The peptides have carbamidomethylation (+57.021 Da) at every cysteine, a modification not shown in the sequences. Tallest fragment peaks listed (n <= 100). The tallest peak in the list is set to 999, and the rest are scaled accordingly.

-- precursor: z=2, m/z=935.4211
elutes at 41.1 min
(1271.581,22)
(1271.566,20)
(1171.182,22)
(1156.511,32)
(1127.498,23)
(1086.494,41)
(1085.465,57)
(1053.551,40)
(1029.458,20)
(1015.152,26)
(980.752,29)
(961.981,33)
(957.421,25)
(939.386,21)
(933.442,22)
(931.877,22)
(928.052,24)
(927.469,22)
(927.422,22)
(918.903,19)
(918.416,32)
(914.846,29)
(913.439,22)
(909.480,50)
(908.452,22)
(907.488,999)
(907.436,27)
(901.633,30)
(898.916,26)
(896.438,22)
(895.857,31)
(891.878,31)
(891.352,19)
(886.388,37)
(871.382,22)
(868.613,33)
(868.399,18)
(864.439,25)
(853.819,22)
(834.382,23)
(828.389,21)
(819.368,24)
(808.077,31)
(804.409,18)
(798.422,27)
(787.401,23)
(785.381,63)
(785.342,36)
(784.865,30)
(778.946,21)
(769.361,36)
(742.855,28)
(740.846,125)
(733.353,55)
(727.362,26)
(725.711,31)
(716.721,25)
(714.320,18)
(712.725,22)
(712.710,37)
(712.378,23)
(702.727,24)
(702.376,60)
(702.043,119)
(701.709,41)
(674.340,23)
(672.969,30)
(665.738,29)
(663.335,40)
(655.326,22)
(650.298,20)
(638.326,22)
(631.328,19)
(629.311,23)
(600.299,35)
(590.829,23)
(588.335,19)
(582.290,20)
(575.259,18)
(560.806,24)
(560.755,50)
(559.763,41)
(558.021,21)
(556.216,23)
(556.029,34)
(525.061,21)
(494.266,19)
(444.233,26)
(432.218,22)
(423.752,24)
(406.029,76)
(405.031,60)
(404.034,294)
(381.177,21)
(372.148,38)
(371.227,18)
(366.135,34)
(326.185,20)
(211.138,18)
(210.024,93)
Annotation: {"y14++": 740.846, "b9": 785.381, "y10": 1085.465, "b5-H2O": 372.148, "y7": 886.388, "y6": 785.342, "b7": 600.299, "y11": 1156.511, "y8": 957.421, "y16-NH3++": 819.368, "b11": 913.439, "y3": 381.177, "b7-H2O": 582.290, "y4": 494.266}
First choice: AGSSSPLNAGAATCMLM[Oxidation]SK (0.90)
PTMs: oxidation on M17
Elemental formula: C74H128N22O28S3
Monoisotopic mass: 1868.8431 Da
Precursor mass error: -8.2 ppm
Intensity explained: 13%
Organism: Candidatus Lokiarchaeum
Measured neutral mass: 1868.828 Da
Residues whose order the peaks leave open: A1-S5, P6-L7, G10-A11, C14-M15, M17-K19

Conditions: The origin of the sample is Candidatus Lokiarchaeum ossiferum. Recorded for this sample: material: formaldehyde-crosslinked cell lysate; treatment: IgG beads (control); extract: immunoprecipitation, on-bead digest. The protease here was trypsin. The data come from timsTOF HT.